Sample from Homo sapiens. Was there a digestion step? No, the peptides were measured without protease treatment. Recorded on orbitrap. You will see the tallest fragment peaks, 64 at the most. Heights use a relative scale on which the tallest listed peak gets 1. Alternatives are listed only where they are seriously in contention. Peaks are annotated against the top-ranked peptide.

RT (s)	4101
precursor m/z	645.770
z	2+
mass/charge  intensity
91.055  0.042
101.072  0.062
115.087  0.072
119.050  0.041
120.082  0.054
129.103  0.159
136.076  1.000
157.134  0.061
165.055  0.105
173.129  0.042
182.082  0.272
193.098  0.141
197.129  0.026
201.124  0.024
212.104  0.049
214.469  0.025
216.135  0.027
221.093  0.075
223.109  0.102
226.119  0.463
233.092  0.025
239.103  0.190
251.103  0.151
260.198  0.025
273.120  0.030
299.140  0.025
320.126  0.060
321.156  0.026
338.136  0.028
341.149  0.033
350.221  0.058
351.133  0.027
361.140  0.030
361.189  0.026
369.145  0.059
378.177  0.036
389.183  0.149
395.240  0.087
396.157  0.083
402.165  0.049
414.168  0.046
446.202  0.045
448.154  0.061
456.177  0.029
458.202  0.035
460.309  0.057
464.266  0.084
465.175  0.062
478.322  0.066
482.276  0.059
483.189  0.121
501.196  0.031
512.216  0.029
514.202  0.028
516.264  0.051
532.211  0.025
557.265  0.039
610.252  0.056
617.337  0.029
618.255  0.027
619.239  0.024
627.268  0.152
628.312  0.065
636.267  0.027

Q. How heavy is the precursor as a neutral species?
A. 1289.525 Da, which is the difference m/z − 1.00728 multiplied by 2.

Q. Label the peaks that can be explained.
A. 182.082: y1; 239.103: y2; 402.165: y3; 627.268: y5; 251.103: b2; 414.168: b3; 501.196: b4; 221.093: y2-H2O; 512.216: y4-H2O; 610.252: y5-NH3; 233.092: b2-H2O; 396.157: b3-H2O; 483.189: b4-H2O; 223.109: a2; 226.119: int. PQ; 320.126: int. SYS-H2O; 338.136: int. SYS; 389.183: int. YPQ; 446.202: int. PQYG; 101.072: immonium Q; 136.076: immonium Y

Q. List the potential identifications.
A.
1. YSYSYPQYGY [99%]

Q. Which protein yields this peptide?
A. tRNA selenocysteine 1-associated protein 1 (TRNAU1AP, Q9NX07), residues 216 to 225.